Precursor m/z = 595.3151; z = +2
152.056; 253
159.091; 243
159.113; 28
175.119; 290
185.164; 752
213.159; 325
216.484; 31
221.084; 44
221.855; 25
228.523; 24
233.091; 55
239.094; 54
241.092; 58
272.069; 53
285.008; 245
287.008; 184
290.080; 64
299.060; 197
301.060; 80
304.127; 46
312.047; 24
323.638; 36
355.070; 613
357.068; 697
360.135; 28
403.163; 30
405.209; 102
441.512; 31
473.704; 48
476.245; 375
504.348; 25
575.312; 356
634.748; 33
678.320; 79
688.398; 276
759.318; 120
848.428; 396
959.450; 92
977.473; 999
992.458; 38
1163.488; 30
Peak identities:
y1 175.119
y3 405.209
y4 476.245
y5 575.312
y6 688.398
y7 848.428
y8 977.473
b2 213.159
a2 185.164
internal-EC(cam)-H2O 272.069
internal-EC(cam) 290.080
internal-IEC(cam) 403.163
Best candidate: VIEC(cam)LVATER (very high)
Elemental formula: C50H88N14O17S
Monoisotopic mass: 1188.6173 Da
Precursor mass error: -1.4 ppm
Share of listed intensity explained: 54%
Protein: Pumilio domain-containing protein 12 (puf-12, Q09622)
Protein positions: 294-303
Observed mass: 1188.616 Da

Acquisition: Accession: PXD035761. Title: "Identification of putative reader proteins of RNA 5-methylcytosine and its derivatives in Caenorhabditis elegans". Sample species: Caenorhabditis elegans. RNA pulldown study to find proteins that read 5-methylcytosine (m5C) and its oxidised derivatives (hm5C, hm5Cm, f5C) in C. elegans. Biotinylated RNA baits carrying modified cytosines in single-strand, double-strand and loop contexts were incubated with whole-worm lysates from gravid adults, with beads-only and unmodified-C baits as controls, in biological triplicate. Conditions of this sample: material: whole worm lysate, RNA bait pulldown; time: gravid adult; medium: NGM plates with E. coli HB101. The proteins were cleaved with trypsin. Run on Q Exactive. Processing: isotope clusters collapsed and converted to charge 1; other peaks left as measured.